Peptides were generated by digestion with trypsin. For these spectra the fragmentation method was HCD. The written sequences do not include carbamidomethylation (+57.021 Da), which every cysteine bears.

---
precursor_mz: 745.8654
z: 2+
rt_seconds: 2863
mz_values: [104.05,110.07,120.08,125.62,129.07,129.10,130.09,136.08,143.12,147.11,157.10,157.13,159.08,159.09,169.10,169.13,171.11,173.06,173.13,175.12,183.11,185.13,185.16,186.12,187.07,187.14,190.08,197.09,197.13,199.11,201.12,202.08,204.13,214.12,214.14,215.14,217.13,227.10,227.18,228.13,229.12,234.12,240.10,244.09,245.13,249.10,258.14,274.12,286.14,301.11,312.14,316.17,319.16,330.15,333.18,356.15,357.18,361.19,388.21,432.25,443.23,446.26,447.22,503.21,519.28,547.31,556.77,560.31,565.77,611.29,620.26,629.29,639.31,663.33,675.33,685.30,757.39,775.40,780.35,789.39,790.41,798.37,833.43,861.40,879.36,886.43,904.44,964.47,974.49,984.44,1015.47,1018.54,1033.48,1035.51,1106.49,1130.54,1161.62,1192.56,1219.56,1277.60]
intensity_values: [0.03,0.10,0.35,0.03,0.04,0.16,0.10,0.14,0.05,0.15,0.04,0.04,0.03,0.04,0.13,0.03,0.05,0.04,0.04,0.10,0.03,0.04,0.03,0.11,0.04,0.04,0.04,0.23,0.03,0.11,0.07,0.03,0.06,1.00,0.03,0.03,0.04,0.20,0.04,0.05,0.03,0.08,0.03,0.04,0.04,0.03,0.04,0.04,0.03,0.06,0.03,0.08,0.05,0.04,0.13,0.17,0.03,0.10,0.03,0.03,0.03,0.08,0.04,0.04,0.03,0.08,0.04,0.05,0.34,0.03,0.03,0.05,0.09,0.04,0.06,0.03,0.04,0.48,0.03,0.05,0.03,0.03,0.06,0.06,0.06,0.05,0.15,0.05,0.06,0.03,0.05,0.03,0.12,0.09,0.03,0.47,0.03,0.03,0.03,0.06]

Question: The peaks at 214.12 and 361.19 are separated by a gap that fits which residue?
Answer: The gap amounts to 147.07; the matching residue is phenylalanine (F) at residue mass 147.07.

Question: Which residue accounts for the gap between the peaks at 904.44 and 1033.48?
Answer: Subtraction gives 129.04, which matches the residue mass of glutamate (E) (129.04).

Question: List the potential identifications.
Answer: VNFPEEPMTLGEK (0.99)

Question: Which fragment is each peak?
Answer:
- b2, 214.12
- y7, 775.40
- y10, 1130.54
- immonium F, 120.08
- y10(2+), 565.77
- b2-17, 197.09
- internal-PE, 227.10
- internal-PEE, 356.15
- y1-18, 129.10
- y8, 904.44
- y1, 147.11
- y3, 333.18
- y9, 1033.48
- internal-PE-28, 199.11
- a2, 186.12
- y1-17, 130.09
- b3, 361.19
- y11(2+), 639.31
- y5, 547.31
- y4, 446.26
- y11, 1277.60
- y8-18, 886.43
- internal-LG, 171.11
- internal-LG-28, 143.12
- internal-PMTLGE, 629.29
- y9-18, 1015.47
- internal-FP-28, 217.13
- internal-PMT, 330.15
- internal-TL-28, 187.14
- y2-18, 258.14
- y10-18(2+), 556.77
- y7-18, 757.39
- internal-GE, 187.07
- internal-FP, 245.13
- internal-FPEE, 503.21
- internal-PMT-18, 312.14
- internal-TL, 215.14
- y7(2+), 388.21
- internal-GE-28, 159.08
- internal-PMTL, 443.23
- internal-TL-18, 197.13
- immonium M, 104.05

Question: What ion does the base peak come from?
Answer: m/z: 214.12 | Ion: b2 | Description: the first 2 residues (VN), charge 1+

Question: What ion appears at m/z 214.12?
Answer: The peak at m/z 214.12 comes from b2, that is, the first 2 residues (VN), charge 1+.